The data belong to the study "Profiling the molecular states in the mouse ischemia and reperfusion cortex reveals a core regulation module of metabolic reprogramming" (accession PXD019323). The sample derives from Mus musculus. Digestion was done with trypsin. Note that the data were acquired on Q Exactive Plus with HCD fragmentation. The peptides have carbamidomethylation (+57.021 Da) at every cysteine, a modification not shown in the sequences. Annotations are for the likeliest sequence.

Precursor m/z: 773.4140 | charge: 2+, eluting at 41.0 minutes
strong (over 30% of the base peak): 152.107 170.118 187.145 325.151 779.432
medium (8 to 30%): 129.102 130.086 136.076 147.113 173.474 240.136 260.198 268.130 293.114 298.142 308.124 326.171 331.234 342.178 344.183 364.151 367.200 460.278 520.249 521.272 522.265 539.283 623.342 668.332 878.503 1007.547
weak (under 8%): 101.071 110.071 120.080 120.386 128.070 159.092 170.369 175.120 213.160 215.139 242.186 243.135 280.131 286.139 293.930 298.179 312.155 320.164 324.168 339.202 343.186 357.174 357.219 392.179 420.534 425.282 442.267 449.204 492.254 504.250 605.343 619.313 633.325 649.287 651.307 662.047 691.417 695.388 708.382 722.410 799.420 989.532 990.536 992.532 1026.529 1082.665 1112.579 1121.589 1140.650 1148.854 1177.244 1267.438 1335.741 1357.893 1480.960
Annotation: no assignments
Shortlist: unidentified
Observed mass: 1544.813 Da